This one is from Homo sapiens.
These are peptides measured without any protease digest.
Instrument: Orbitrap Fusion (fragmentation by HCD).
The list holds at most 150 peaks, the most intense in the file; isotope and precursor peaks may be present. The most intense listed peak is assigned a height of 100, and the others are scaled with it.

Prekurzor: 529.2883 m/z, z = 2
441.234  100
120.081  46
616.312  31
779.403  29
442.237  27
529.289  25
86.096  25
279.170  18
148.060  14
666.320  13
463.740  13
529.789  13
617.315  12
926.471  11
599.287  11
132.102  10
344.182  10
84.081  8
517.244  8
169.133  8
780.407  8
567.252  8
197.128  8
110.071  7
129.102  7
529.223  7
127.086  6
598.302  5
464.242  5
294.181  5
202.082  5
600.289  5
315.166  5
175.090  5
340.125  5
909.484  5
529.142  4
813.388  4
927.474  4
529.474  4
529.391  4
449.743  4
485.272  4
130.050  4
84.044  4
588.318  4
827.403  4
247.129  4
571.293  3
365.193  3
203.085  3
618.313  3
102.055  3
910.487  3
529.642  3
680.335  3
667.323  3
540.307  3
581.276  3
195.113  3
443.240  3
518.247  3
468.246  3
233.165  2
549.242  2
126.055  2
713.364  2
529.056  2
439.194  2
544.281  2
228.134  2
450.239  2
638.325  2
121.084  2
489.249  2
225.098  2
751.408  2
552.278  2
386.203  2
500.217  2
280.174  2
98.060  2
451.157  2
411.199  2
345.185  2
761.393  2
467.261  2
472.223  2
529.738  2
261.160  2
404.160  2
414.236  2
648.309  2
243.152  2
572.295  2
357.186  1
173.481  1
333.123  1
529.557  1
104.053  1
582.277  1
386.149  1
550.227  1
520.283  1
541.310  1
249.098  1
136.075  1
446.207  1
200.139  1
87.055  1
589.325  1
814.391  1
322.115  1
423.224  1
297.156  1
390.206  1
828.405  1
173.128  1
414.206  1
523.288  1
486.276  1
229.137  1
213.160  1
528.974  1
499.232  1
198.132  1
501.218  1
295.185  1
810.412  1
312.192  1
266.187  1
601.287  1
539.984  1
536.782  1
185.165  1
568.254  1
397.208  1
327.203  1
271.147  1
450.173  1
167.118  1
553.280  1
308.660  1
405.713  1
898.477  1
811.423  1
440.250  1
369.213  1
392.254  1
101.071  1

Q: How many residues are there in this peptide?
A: It contains 9 residues.

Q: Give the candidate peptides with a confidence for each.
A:
1) VQHSDVLFL (near certain)

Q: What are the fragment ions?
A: immonium Q-NH3 (84.044), immonium L/I (86.096), immonium Q (101.071), immonium H (110.071), immonium F (120.081), immonium F+i (121.084), y1 (132.102), a2 (200.139), b2 (228.134), y2-H2O (261.160), y2 (279.170), y2+i (280.174), HSD-H2O internal (322.115), HSD internal (340.125), b3 (365.193), b7^2 (390.206), y3 (392.254), HSDV internal (439.194), b8^2 (463.740), b8^2+i (464.242), parent-H2O^2 (520.283), parent^2 (529.289), b5-H2O (549.242), b5-NH3 (550.227), b5 (567.252), b5+i (568.254), a6 (638.325), b6-H2O (648.309), b6 (666.320), b6+i (667.323), a7 (751.408), b7-H2O (761.393), b7 (779.403), b7+i (780.407), a8 (898.477), b8 (926.471), b8+i (927.474)

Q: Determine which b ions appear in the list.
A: b2, b3, b5, b6, b7 and b8.

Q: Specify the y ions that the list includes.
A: y1, y2 and y3.

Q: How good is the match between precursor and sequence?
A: With a calculated m/z of 529.2875, the error comes to +1.6 ppm.